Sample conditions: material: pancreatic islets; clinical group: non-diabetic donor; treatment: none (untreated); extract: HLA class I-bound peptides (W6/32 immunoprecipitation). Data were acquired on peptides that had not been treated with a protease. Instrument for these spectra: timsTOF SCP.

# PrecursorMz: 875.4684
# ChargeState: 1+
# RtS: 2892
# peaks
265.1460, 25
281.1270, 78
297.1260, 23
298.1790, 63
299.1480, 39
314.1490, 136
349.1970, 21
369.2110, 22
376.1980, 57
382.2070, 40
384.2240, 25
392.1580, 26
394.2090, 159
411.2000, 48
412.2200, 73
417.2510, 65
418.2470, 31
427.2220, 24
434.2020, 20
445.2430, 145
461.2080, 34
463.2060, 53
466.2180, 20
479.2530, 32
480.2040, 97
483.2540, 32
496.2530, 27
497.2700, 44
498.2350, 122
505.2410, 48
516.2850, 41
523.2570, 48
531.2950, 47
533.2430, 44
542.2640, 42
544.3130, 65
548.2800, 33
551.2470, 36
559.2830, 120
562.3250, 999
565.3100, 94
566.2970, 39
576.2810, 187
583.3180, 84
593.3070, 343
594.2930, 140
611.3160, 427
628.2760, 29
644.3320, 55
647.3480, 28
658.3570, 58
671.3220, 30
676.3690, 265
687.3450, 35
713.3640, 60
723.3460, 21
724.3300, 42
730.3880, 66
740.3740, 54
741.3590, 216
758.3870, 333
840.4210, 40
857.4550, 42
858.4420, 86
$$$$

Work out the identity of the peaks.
{"562.3250": "y5", "676.3690": "y6 +N", "314.1490": "b3 +AQN", "411.2000": "b4 +P", "498.2350": "b5 +S", "611.3160": "b6 +L", "758.3870": "b7 +F", "544.3130": "y5-H2O", "658.3570": "y6-H2O", "593.3070": "b6-H2O", "594.2930": "b6-NH3", "740.3740": "b7-H2O", "741.3590": "b7-NH3", "583.3180": "a6", "730.3880": "a7", "857.4550": "prec-H2O", "858.4420": "prec-NH3", "298.1790": "internal PSL", "412.2200": "internal NPSL", "445.2430": "internal PSLF"}

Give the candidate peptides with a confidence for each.
#1 AQNPSLFV, secure, 99%

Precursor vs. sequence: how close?
That is an error of +7.1 ppm, since the calculated m/z is 875.4621.

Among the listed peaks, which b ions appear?
b3, b4, b5, b6 and b7.